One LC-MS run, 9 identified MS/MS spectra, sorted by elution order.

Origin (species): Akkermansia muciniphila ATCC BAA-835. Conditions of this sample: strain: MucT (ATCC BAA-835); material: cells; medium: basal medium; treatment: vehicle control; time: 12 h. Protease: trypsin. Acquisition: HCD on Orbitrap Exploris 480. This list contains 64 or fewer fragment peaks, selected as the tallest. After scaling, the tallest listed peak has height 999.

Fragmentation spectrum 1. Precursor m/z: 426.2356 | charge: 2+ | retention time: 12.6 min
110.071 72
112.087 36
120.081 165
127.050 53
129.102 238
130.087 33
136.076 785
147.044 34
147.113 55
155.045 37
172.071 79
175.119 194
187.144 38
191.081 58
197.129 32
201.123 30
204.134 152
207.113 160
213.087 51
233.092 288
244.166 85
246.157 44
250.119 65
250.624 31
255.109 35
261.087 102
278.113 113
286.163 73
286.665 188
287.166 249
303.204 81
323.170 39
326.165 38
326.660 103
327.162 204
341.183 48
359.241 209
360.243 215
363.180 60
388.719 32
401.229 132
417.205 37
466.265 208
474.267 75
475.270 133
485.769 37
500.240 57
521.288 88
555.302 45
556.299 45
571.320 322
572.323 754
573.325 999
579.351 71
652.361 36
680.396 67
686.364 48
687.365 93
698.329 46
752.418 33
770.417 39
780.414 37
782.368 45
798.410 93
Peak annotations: 147.113 y1, 204.134 y2, 303.204 y3, 466.265 y4, 579.351 y5, 680.396 y6, 172.071 b2, 129.102 y1-H2O, 130.087 y1-NH3, 388.719 y7-H2O²⁺, 155.045 b2-NH3, 255.109 b3-H2O, 136.076 imm. Y
Leading candidate: GNTIYVGK (very high)
Molecular formula: C38H62N10O12
Calculated monoisotopic mass: 850.4549 Da
Cleavages seen: 6 of 7
Taxon: Akkermansia muciniphila
Residues whose order the peaks leave open: G1-N2
Likely interfering peptide: RPFPPGQHGMR/3 at m/z 427.22, with 175.119 y1, 363.180 y3, 401.229 b3, 500.240 y4, 652.361 b6, 780.414 b7, 782.368 y7

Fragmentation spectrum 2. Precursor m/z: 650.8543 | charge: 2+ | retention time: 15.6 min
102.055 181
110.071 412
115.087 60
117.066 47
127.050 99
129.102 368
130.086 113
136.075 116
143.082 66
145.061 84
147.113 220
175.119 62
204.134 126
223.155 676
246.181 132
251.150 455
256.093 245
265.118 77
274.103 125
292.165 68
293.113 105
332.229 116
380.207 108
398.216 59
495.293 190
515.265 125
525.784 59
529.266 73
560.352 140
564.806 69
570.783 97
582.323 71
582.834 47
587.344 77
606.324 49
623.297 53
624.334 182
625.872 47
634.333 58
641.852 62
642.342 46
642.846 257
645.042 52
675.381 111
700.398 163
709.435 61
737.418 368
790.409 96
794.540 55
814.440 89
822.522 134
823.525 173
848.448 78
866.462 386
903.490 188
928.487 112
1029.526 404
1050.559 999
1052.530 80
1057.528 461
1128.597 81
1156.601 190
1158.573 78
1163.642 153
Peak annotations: 175.119 y1, 560.352 y5, 675.381 y6, 790.409 y7, 903.490 y8, 1050.559 y9, 525.784 y9²⁺, 1163.642 y10, 582.323 y10²⁺, 251.150 b2, 398.216 b3, 380.207 b3-H2O, 223.155 a2, 641.852 precursor-H2O²⁺, 642.342 precursor-NH3²⁺, 110.071 imm. H
Leading candidate: HIFLDDKSAVR (very high)
Molecular formula: C58H93N17O17
Calculated monoisotopic mass: 1299.6935 Da
Cleavages seen: 7 of 10
Taxon: Akkermansia muciniphila
Residues whose order the peaks leave open: K7-V10
Likely interfering peptide: GSEYELEYKGK/2 at m/z 651.81, with 145.061 b2, 147.113 y1, 204.134 y2, 274.103 b3, 332.229 y3, 495.293 y4, 624.334 y5, 737.418 y6, 866.462 y7, 1029.526 y8, 1158.573 y9

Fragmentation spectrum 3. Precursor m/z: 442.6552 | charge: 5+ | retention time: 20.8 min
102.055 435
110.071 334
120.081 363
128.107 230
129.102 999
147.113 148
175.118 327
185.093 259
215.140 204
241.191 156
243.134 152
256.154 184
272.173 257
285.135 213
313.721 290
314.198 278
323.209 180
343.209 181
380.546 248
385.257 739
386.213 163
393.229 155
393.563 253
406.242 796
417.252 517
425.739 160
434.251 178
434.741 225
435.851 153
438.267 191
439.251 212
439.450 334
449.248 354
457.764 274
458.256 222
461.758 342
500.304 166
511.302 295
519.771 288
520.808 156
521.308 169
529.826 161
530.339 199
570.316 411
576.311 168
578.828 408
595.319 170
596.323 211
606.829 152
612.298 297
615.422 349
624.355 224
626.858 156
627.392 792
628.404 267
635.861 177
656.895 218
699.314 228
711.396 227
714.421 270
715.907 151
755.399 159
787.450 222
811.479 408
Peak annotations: 147.113 y1, 417.252 y3, 530.339 y4, 627.392 y5, 314.198 y5²⁺, 714.421 y6, 811.479 y7, 406.242 y7²⁺, 595.319 y15³⁺, 457.764 b8²⁺, 343.209 b9³⁺, 578.828 b10²⁺, 386.213 b10³⁺, 129.102 y1-H2O, 461.758 y8-H2O²⁺, 323.209 b6-NH3²⁺, 449.248 b8-NH3²⁺, 570.316 b10-NH3²⁺, 626.858 b11-NH3²⁺, 439.251 precursor-NH3⁵⁺, 102.055 imm. E, 110.071 imm. H, 439.450 precursor-NH3⁵⁺ 13C
Leading candidate: KLALVHDHIEIEPSPIRNK (very high)
Molecular formula: C99H165N29O28
Calculated monoisotopic mass: 2208.2379 Da
Cleavages seen: 10 of 18
Taxon: Akkermansia muciniphila
Residues whose order the peaks leave open: K1-L4, V5-H8, I11-E12, R17-N18

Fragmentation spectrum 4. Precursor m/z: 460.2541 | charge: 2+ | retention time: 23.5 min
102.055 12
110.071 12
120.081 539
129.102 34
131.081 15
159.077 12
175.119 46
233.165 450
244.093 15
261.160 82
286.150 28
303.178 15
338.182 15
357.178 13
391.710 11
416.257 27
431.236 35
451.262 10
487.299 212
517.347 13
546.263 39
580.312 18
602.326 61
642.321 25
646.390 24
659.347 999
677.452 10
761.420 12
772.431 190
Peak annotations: 175.119 y1, 303.178 y2, 416.257 y3, 487.299 y4, 602.326 y5, 659.347 y6, 772.431 y7, 261.160 b2, 286.150 y2-NH3, 642.321 y6-NH3, 233.165 a2, 244.093 internal-GDA, 357.178 internal-LGDA, 120.081 imm. F
Leading candidate: FLGDALQR (very high)
Molecular formula: C41H66N12O12
Calculated monoisotopic mass: 918.4923 Da
Cleavages seen: 7 of 7
Taxon: Akkermansia muciniphila
Residues whose order the peaks leave open: none

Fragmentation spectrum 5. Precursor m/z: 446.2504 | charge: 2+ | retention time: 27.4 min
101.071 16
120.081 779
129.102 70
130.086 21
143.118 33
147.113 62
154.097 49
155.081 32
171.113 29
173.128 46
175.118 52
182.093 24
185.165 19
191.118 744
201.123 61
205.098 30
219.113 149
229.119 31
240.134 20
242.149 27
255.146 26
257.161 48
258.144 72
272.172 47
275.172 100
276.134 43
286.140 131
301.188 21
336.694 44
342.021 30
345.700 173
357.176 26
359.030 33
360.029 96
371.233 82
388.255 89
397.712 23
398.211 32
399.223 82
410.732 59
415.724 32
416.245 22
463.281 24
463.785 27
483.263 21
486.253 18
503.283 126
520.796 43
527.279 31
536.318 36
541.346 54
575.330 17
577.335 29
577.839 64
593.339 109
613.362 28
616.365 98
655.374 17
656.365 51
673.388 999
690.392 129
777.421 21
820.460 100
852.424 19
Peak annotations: 147.113 y1, 275.172 y2, 388.255 y3, 503.283 y4, 616.365 y5, 673.388 y6, 820.460 y7, 410.732 y7²⁺, 219.113 b2, 276.134 b3, 129.102 y1-H2O, 130.086 y1-NH3, 257.161 y2-H2O, 258.144 y2-NH3, 371.233 y3-NH3, 486.253 y4-NH3, 655.374 y6-H2O, 656.365 y6-NH3, 191.118 a2, 143.118 internal-GL-CO, 171.113 internal-GL, 201.123 internal-LD-CO, 205.098 internal-FG, 229.119 internal-LD, 242.149 internal-LQ, 286.140 internal-GLD, 357.176 internal-DLQ, 399.223 internal-GLDL, 101.071 imm. Q, 120.081 imm. F
Leading candidate: AFGLDLQK (very high)
Molecular formula: C41H66N10O12
Calculated monoisotopic mass: 890.4862 Da
Cleavages seen: 7 of 7
Taxon: Akkermansia muciniphila
Residues whose order the peaks leave open: none

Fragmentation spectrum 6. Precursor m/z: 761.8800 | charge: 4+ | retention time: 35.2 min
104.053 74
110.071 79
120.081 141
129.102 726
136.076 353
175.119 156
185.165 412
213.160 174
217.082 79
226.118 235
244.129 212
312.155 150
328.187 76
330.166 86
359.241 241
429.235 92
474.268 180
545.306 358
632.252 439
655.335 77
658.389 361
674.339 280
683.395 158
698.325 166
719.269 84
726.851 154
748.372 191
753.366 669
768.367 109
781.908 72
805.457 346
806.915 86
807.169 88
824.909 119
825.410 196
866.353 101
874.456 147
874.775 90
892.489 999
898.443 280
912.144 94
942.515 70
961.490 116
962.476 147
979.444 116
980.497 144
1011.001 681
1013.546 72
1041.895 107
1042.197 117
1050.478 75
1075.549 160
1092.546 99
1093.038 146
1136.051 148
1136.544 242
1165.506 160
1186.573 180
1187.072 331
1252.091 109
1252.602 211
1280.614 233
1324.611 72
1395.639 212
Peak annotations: 768.367 y12²⁺, 824.909 y13²⁺, 898.443 y14²⁺, 962.476 y15²⁺, 1011.001 y16²⁺, 674.339 y16³⁺, 1136.051 y18²⁺, 1186.573 y19²⁺, 1252.091 y20²⁺, 213.160 b2, 328.187 b3, 429.235 b4, 129.102 y1-H2O, 185.165 a2, 312.155 internal-DTL-H2O, 330.166 internal-DTL, 104.053 imm. M, 120.081 imm. F, 136.076 imm. Y, 825.410 y13²⁺ 13C, 1136.544 y18²⁺ 13C, 1187.072 y19²⁺ 13C, 1252.602 y20²⁺ 13C
Leading candidate: IVDTLMTSYPQFIANRETMQDEWKK (very high)
Molecular formula: C135H210N34O42S2
Calculated monoisotopic mass: 3043.4783 Da
Cleavages seen: 11 of 24
Taxon: Akkermansia muciniphila
Residues whose order the peaks leave open: I1-V2, S8-Y9, A14-K25

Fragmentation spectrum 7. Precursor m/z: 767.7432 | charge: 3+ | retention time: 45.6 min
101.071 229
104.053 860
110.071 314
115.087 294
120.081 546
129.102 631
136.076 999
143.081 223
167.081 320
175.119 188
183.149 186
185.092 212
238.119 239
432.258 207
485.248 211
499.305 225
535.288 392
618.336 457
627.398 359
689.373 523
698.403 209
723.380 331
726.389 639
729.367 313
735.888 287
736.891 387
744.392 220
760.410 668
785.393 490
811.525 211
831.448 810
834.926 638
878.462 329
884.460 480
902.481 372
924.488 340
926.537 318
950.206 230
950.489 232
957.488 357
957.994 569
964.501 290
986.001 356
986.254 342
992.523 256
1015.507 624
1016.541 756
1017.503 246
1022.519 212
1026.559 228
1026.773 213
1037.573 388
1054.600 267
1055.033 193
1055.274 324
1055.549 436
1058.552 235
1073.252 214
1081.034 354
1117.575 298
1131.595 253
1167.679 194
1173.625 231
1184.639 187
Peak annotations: 175.119 y1, 432.258 y4, 618.336 y5, 689.373 y6, 760.410 y7, 831.448 y8, 902.481 y9, 1117.575 y11, 726.389 b7, 924.488 b9, 1037.573 b10, 1184.639 b11, 735.888 b14²⁺, 1055.549 b21-NH3²⁺, 120.081 imm. F
Leading candidate: SSRPANIPTLFTNAAAAWASVR (very high)
Molecular formula: C102H161N31O30
Calculated monoisotopic mass: 2300.2026 Da
Cleavages seen: 11 of 21
Taxon: Akkermansia muciniphila
Residues whose order the peaks leave open: S1-I7, P8-T9, T12-N13, A19-V21

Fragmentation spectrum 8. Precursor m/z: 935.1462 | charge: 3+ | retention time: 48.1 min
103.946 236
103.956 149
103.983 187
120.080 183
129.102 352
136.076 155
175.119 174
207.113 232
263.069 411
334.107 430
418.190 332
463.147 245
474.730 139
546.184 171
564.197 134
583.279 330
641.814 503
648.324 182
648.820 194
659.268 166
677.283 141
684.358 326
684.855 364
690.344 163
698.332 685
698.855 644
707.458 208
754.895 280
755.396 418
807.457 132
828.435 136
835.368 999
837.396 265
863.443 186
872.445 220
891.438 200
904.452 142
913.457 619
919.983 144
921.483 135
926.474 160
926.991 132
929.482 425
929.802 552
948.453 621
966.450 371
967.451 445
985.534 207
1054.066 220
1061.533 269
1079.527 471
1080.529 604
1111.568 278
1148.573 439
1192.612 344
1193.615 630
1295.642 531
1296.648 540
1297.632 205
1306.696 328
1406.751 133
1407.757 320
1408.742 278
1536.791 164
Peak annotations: 175.119 y1, 583.279 y5, 835.368 y7, 418.190 y7²⁺, 948.453 y8, 474.730 y8²⁺, 1061.533 y9, 1148.573 y10, 1295.642 y11, 648.324 y11²⁺, 1408.742 y12, 1111.568 b9, 641.814 b11²⁺, 754.895 b13²⁺, 828.435 b14²⁺, 863.443 b15-NH3²⁺, 919.983 b16-NH3²⁺, 207.113 a2, 929.482 precursor-NH3³⁺, 120.080 imm. F, 136.076 imm. Y, 648.820 y11²⁺ 13C, 755.396 b13²⁺ 13C, 1296.648 y11 13C
Leading candidate: AYKDRYSNLGNLLFSLLHDSSYAR (high)
Molecular formula: C126H191N35O38
Calculated monoisotopic mass: 2802.4089 Da
Cleavages seen: 10 of 23
Taxon: Akkermansia muciniphila
Residues whose order the peaks leave open: A1-L9, G10-N11, H18-D19, S20-A23
Likely interfering peptide: M[Oxidation]DAETLLLETEESMLK/2 at m/z 934.95, with 263.069 b2, 334.107 b3, 463.147 b4, 564.197 b5, 677.283 b6, 966.450 y8, 1079.527 y9, 1192.612 y10, 1406.751 y12

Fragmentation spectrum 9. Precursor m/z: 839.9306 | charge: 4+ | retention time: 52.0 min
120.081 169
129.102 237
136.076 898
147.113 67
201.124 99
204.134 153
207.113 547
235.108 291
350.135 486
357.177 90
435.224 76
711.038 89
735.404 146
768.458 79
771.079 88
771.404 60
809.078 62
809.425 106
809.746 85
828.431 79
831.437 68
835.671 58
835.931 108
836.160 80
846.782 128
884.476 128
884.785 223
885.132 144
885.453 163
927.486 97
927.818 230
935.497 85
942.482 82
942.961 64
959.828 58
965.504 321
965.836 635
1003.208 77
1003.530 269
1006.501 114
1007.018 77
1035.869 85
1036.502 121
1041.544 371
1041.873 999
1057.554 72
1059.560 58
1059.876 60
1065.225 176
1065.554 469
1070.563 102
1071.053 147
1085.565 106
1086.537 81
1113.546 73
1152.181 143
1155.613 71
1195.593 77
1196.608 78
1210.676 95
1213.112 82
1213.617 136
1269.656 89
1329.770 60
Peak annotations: 147.113 y1, 204.134 y2, 1085.565 y10, 1006.501 y19²⁺, 1070.563 y20²⁺, 1155.613 y22²⁺, 1213.112 y23²⁺, 809.078 y23³⁺, 1269.656 y24²⁺, 846.782 y24³⁺, 884.476 y25³⁺, 927.486 y26³⁺, 965.504 y27³⁺, 1003.208 y28³⁺, 1041.544 y29³⁺, 1065.225 y30³⁺, 235.108 b2, 350.135 b3, 129.102 y1-H2O, 207.113 a2, 835.671 precursor-NH3⁴⁺, 357.177 internal-LNE, 120.081 imm. F, 136.076 imm. Y, 927.818 y26³⁺ 13C, 965.836 y27³⁺ 13C, 1041.873 y29³⁺ 13C, 1065.554 y30³⁺ 13C, 1213.617 y23²⁺ 13C
Leading candidate: YADLNELLDAVKKDNGGRLADFVFQCTGVGK (high)
Molecular formula: C148H234N40O47S
Calculated monoisotopic mass: 3355.6871 Da
Cleavages seen: 14 of 30
Taxon: Akkermansia muciniphila
Residues whose order the peaks leave open: A10-V11, K13-D21, F22-V29